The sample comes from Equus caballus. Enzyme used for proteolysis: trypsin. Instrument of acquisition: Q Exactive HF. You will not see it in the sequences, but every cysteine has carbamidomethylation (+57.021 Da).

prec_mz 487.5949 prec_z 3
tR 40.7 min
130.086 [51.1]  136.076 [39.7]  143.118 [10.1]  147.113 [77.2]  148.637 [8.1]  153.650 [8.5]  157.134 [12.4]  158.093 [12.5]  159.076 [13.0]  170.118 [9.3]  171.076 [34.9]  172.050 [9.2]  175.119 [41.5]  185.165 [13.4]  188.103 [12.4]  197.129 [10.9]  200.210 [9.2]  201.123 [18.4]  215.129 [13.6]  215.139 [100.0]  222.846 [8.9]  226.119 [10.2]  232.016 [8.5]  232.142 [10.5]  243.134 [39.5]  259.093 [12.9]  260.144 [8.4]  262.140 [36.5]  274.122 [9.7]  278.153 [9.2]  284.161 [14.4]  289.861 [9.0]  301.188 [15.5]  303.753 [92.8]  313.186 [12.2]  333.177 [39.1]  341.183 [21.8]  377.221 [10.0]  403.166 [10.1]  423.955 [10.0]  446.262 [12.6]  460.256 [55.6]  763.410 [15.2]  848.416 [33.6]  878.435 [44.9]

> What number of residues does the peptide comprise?
Residue count: 12.

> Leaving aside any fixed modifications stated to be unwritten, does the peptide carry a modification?
None.

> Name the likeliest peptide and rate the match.
LEELKECILADK
Chance of being right: 99%

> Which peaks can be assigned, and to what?
mz,ion
130.086,y1-NH3
147.113,y1
215.139,a2
243.134,b2
262.140,y2
333.177,y3
403.166,ECI internal
446.262,y4
848.416,y7

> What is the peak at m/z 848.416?
m/z: 848.416 | Ion: y7 | Description: the last 7 residues (ECILADK), charge 1+

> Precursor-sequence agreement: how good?
Calculated m/z: 487.5937; error: +2.5 ppm.

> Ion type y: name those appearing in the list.
y1, y2, y3, y4 and y7.

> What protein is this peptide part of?
26S proteasome non-ATPase regulatory subunit 10 (PSMD10, F6V2T7), residues 63 to 74.